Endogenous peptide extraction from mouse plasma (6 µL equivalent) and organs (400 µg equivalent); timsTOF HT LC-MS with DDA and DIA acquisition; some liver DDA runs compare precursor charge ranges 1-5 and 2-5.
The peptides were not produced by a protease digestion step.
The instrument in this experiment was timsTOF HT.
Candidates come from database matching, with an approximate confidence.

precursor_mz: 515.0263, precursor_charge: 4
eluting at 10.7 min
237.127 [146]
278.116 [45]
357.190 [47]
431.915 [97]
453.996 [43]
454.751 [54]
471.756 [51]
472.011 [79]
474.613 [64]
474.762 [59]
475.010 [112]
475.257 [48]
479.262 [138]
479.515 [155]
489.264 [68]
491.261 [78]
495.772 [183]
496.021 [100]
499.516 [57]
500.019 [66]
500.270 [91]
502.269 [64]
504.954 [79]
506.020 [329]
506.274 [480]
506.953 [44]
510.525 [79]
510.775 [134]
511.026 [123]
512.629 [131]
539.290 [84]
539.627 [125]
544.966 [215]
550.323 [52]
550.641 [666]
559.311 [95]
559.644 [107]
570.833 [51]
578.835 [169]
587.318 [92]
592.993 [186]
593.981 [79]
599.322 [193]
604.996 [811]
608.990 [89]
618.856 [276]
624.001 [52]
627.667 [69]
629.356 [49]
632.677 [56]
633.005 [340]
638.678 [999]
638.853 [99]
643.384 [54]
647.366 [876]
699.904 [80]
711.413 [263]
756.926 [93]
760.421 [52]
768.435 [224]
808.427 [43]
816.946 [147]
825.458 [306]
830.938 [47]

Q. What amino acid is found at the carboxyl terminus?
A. Histidine, H.

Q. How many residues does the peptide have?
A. 17 residues long.

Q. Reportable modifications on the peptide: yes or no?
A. Yes. The peptide carries the following: acetylation on the N-terminus.

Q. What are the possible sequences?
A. (+42.01)-TTYNNKGPKPERGRFLH
Match probability: 99%

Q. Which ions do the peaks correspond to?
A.
internal-YN	278.116
internal-NNK	357.190
y11+++	431.915
y15++++	453.996
y12+++	474.613
y16++++	479.262
y16++++ iso1	479.515
parent-H2O++++	510.525
parent-H2O++++ iso1	510.775
parent-H2O++++ iso2	511.026
y13+++	512.629
y14+++	550.641
y15+++	604.996
y10++	618.856
y5	629.356
y16+++	638.678
y11-NH3++	638.853
y11++	647.366
y12++	711.413
y13++	768.435
y14-NH3++	816.946
y14++	825.458